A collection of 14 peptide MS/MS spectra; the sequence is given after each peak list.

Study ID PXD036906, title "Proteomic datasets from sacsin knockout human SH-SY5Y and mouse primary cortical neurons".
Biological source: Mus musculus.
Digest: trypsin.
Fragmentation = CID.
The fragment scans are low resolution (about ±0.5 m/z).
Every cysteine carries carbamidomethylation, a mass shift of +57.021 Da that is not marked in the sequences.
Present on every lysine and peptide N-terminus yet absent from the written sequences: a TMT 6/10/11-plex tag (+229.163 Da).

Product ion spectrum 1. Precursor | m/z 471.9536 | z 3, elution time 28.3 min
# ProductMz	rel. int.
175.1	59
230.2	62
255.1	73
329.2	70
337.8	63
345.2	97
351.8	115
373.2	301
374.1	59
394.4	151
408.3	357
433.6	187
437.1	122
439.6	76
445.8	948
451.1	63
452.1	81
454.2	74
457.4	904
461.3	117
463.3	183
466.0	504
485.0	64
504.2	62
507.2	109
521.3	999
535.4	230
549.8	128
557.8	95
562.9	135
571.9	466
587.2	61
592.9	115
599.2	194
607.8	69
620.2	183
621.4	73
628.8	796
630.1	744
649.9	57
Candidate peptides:
1. DKLPETPR: almost certain
Fragment annotation:
y_1: 175.1
y_3: 373.2
y_5: 599.2
y_7 2+: 535.4
b_1: 345.2
b_2 2+: 351.8
b_3 2+: 408.3
b_5 2+: 521.3
b_6 2+: 571.9
b_7 2+: 620.2
y_2-NH3: 255.1
b_6-H2O 2+: 562.9
prec-H2O 3+: 466.0
y_3 M+1: 374.1

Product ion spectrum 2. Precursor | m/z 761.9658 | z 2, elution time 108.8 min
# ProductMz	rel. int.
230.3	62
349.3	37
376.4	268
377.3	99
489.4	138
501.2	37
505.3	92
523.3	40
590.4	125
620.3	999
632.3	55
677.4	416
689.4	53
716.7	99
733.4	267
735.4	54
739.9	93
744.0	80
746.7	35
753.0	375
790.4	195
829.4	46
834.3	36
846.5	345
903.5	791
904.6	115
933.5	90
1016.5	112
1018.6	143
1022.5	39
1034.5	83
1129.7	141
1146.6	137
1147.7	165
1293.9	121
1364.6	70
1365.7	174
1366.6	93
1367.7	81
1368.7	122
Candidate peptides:
1. FQDLISTIK: almost certain
Fragment annotation:
y_1: 376.4
y_2: 489.4
y_3: 590.4
y_4: 677.4
y_5: 790.4
y_6: 903.5
y_7: 1018.6
y_8: 1146.6
b_2: 505.3
b_3: 620.3
b_4: 733.4
b_5: 846.5
b_6: 933.5
b_7: 1034.5
b_8: 1147.7
b_5-NH3: 829.4
b_7-H2O: 1016.5
a_1: 349.3
b_8-H2O or y_8-NH3: 1129.7
prec-H2O 2+: 753.0
y_6 M+1: 904.6

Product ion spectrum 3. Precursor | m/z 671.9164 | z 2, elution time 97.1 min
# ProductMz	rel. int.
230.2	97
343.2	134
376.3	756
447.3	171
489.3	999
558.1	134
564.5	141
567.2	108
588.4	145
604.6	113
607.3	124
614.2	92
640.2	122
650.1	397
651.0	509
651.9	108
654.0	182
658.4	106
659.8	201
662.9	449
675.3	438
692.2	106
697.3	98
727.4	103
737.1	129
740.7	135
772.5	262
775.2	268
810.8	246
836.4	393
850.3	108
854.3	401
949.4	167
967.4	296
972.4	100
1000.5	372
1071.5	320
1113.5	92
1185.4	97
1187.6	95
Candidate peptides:
1. LSQTLSLVPR: almost certain
Fragment annotation:
y_9: 1000.5
b_1: 343.2
b_3: 558.1
b_5: 772.5
b_7: 972.4
b_8: 1071.5
prec-H2O 2+: 662.9

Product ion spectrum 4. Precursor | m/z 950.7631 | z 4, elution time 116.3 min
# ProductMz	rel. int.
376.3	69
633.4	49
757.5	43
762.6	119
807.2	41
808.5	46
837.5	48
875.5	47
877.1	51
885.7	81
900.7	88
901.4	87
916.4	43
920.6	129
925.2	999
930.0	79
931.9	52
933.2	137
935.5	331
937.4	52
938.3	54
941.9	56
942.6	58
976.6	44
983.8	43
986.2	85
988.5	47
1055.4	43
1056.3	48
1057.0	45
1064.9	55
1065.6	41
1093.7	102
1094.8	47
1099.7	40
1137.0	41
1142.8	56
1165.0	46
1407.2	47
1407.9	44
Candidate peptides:
1. VFHLQAACEVQVSALSSAGGTENLILLEQEK: highly likely
Fragment annotation:
y_1: 376.3
y_3: 633.4
y_4: 762.6
y_5: 875.5
y_6: 988.5
y_12 2+: 808.5
b_6: 925.2
b_14 2+: 885.7
b_15 2+: 941.9
b_15-H2O 2+: 933.2
b_16-H2O 2+: 976.6

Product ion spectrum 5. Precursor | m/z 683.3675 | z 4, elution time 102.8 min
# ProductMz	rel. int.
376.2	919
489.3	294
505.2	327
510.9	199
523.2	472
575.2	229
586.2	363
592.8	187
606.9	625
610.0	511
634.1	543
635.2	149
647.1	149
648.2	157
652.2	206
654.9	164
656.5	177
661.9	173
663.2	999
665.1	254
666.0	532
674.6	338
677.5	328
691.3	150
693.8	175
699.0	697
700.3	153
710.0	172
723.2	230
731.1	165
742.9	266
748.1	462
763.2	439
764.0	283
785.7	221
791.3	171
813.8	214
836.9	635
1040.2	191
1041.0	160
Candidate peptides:
1. IGITNYEEYSLIQETIEEK: highly likely
Fragment annotation:
y_1: 376.2
y_2: 505.2
y_3: 634.1
y_6 2+: 489.3
y_8 2+: 610.0
y_10 2+: 710.0
y_11 2+: 791.3
b_7 2+: 510.9
b_12 2+: 813.8
b_10-H2O 2+: 691.3
b_16-H2O 2+: 1040.2
b_10 2+ or a_5: 700.3
y_3 M+1: 635.2

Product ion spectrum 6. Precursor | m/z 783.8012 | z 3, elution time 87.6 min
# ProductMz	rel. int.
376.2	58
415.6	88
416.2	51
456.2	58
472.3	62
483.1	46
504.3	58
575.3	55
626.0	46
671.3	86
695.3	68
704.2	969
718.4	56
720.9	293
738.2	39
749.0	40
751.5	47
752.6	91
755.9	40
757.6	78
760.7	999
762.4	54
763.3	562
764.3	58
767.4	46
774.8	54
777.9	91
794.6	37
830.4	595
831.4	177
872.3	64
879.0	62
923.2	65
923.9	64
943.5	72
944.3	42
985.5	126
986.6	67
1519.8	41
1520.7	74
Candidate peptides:
1. LLEAQPQVANLLPSAAQK: highly likely
Fragment annotation:
y_1: 376.2
y_2: 504.3
y_3: 575.3
y_6: 830.4
y_6 2+: 415.6
y_7: 943.5
y_7 2+: 472.3
y_11 2+: 671.3
b_2: 456.2
b_11 2+: 704.2
b_12: 1519.8
b_12 2+: 760.7
b_5-NH3: 767.4
b_12-H2O 2+: 751.5
b_15-H2O 2+: 879.0
prec-H2O 3+: 777.9
y_6 M+1: 831.4
y_7 M+1: 944.3

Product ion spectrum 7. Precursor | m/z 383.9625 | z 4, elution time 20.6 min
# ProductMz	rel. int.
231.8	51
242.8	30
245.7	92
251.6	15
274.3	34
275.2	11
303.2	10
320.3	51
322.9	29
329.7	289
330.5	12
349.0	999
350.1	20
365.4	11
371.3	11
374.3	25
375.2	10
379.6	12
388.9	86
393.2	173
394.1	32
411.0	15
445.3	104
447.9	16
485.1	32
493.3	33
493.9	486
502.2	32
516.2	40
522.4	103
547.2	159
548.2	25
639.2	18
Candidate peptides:
1. YPGPLHHQAQR: almost certain
Fragment annotation:
y_3: 374.3
y_4: 502.2
y_5 2+: 320.3
y_6 2+: 388.9
y_7 2+: 445.3
y_8 2+: 493.9
y_8 3+: 329.7
y_9 2+: 522.4
b_1: 393.2
b_2 2+: 245.7
b_3: 547.2
b_7 2+: 516.2
b_1 M+1: 394.1
b_3 M+1: 548.2

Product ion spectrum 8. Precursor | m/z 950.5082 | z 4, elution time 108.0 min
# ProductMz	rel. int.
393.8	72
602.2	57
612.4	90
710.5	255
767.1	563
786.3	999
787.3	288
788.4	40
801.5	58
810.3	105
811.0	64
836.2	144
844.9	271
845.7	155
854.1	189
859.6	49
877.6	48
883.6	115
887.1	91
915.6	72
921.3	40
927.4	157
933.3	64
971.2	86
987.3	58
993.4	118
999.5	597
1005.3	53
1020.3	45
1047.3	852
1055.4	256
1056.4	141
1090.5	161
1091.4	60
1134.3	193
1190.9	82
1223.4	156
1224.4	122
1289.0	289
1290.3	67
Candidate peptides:
1. ILDPNSGEPAPVLSSPTPTDLSTFLSFPSPEK: highly likely
Fragment annotation:
y_3: 602.2
y_5: 786.3
y_5 2+: 393.8
y_6: 933.3
y_7: 1020.3
y_17 2+: 1047.3
y_18 2+: 1090.5
y_19 2+: 1134.3
y_20 2+: 1190.9
y_22 2+: 1289.0
b_8: 1055.4
b_10: 1223.4
b_10 2+: 612.4
b_12 2+: 710.5
b_13 2+: 767.1
b_14 2+: 810.3
b_15 2+: 854.1
y_5 M+1: 787.3
b_8 M+1: 1056.4
b_10 M+1: 1224.4

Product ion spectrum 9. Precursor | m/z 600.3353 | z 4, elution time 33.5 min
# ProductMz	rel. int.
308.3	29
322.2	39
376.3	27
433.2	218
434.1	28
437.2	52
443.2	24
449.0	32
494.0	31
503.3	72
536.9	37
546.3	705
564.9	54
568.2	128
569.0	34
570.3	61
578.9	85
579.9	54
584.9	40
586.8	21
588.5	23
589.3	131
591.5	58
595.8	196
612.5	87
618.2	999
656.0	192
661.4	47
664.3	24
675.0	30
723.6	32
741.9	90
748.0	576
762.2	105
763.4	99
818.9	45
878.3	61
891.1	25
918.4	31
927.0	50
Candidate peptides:
1. RQETENKYETDLGK: almost certain
Fragment annotation:
y_1: 376.3
y_2: 433.2
y_3: 546.3
y_4: 661.4
y_5: 762.2
y_11 2+: 878.3
b_11 2+: 927.0
b_11 3+: 618.2
b_12 3+: 656.0
prec-H2O 4+: 595.8
y_2 M+1: 434.1

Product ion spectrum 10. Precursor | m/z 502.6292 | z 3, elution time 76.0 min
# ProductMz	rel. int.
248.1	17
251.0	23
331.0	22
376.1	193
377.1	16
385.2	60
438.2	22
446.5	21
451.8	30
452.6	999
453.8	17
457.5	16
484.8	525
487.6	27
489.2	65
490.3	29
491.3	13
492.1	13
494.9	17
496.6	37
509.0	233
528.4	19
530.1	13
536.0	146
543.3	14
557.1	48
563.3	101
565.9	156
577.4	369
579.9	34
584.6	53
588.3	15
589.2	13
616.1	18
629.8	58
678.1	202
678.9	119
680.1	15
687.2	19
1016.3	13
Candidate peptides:
1. TWVASNEIK: highly likely
Fragment annotation:
y_1: 376.1
b_1: 331.0
b_7 2+: 509.0
b_8 2+: 565.9
prec-H2O 3+: 496.6
y_1 M+1: 377.1

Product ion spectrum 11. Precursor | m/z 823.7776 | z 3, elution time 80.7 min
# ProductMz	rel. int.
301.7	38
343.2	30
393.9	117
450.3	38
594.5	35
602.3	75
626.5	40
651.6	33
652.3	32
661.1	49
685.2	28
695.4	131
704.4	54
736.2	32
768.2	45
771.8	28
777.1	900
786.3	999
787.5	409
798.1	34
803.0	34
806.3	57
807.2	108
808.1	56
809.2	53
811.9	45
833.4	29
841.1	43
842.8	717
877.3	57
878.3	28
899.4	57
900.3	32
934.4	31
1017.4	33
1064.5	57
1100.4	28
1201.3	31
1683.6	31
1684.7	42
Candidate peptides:
1. LYTEAPLSSESYLPSPEK: highly likely
Fragment annotation:
y_3: 602.3
y_3 2+: 301.7
y_5: 786.3
y_5 2+: 393.9
y_6: 899.4
y_6 2+: 450.3
b_1: 343.2
b_4: 736.2
b_5: 807.2
b_7: 1017.4
b_11 2+: 704.4
b_13: 1683.6
b_13 2+: 842.8
b_15 2+: 934.4
y_5-H2O: 768.2
b_10-H2O 2+: 651.6
b_11-H2O 2+: 695.4
b_12-H2O 2+: 777.1
b_13-H2O 2+: 833.4
y_5 M+1: 787.5
b_5 M+1: 808.1
y_6 M+1: 900.3

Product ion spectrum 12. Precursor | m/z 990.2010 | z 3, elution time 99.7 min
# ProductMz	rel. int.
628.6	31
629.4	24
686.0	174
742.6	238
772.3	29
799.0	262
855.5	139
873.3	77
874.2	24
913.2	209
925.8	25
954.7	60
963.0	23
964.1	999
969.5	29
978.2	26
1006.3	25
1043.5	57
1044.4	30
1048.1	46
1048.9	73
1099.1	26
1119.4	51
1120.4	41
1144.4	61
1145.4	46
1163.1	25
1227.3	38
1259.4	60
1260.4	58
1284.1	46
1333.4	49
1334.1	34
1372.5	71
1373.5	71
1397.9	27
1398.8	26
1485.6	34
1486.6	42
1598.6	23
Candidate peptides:
1. QCNNFLLHNLILDTGITQQLVER: almost certain
Fragment annotation:
y_6: 772.3
y_7: 873.3
y_9: 1043.5
y_10: 1144.4
y_11: 1259.4
y_12: 1372.5
y_13: 1485.6
y_14: 1598.6
b_6: 1006.3
b_7: 1119.4
b_8 2+: 628.6
b_9 2+: 686.0
b_10 2+: 742.6
b_11 2+: 799.0
b_12 2+: 855.5
b_13 2+: 913.2
b_17 2+: 1099.1
b_18 2+: 1163.1
y_7 M+1: 874.2
y_9 M+1: 1044.4
b_7 M+1: 1120.4
y_10 M+1: 1145.4
y_11 M+1: 1260.4
y_12 M+1: 1373.5

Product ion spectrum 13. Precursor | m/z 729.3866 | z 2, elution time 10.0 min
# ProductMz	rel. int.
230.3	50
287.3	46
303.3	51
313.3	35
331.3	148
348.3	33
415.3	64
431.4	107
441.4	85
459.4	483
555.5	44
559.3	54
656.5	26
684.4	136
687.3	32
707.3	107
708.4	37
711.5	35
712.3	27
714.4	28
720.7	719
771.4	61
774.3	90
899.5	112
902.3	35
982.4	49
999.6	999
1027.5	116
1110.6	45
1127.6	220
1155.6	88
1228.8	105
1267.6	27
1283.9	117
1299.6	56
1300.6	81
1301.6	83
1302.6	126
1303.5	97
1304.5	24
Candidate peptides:
1. TQPQSQQQQR: almost certain
Fragment annotation:
y_4: 559.3
y_5: 687.3
y_6: 774.3
y_7: 902.3
y_8: 999.6
y_9: 1127.6
b_1: 331.3
b_2: 459.4
b_4: 684.4
b_5: 771.4
b_6: 899.5
b_7: 1027.5
b_8: 1155.6
b_9: 1283.9
y_8-NH3: 982.4
y_9-NH3: 1110.6
y_9-H2O 2+: 555.5
b_2-H2O: 441.4
a_4: 656.5
y_3 or a_2: 431.4
prec-H2O 2+: 720.7

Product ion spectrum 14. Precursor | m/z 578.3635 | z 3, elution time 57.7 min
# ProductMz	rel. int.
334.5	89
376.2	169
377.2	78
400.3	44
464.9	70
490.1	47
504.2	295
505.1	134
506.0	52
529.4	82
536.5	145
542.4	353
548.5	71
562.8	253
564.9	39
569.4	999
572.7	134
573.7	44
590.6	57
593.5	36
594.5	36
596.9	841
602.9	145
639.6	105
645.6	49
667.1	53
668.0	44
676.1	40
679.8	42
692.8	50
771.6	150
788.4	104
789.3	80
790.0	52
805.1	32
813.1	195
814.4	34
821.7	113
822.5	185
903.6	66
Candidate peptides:
1. KLVEESVNK: highly likely
Fragment annotation:
y_1: 376.2
b_3 2+: 400.3
b_4 2+: 464.9
b_5 2+: 529.4
a_3: 771.6